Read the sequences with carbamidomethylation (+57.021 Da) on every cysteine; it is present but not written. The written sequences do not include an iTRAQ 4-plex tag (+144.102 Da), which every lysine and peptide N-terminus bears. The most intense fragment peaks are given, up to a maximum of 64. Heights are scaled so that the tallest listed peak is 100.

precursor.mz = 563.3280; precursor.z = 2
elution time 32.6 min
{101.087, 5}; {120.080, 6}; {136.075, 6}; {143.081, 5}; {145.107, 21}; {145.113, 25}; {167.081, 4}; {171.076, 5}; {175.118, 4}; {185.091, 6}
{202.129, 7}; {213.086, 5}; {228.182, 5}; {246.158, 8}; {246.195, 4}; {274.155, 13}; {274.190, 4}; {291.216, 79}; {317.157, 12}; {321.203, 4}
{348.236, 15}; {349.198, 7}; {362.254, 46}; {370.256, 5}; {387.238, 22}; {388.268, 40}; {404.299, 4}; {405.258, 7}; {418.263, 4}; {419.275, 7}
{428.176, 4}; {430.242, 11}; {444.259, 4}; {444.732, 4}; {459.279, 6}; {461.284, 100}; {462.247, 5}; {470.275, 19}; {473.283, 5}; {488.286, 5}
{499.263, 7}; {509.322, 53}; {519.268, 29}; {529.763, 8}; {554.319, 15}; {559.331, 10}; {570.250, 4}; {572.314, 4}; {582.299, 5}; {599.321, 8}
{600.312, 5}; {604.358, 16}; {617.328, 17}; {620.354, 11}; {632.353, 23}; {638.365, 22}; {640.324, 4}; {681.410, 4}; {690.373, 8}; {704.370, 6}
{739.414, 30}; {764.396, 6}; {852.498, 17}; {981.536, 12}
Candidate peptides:
1. ELTEFAK: 0.90
Modifications: only the fixed ones
Molecular formula: C46[13C]6H84N10[15N]2O15
Monoisotopic mass: 1124.6321 Da
Explained intensity: 44%
Bond coverage: 6 of 6
Observed mass: 1124.641 Da
Order not fixed by the main ion series: none
Ions assigned: y1 (291.216), y3 (509.322), y2 (362.254), y5 (739.414), y4 (638.365), b2 (387.238), b3-H2O (470.275), b4 (617.328), y6 (852.498), precursor-H2O^2 (554.319), b1 (274.155), y4-H2O (620.354), a1 (246.158), b4-H2O (599.321), immonium F (120.080), b5 (764.396), b3 (488.286), y1-NH3 (274.190)

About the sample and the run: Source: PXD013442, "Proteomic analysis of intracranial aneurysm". The sample under study is from Homo sapiens. The sample: material: brain vessel tissue; groups in itraq mix: control and three intracranial aneurysm subgroups (pooled). Protease used: trypsin. How were the spectra acquired? On LTQ Orbitrap, using HCD.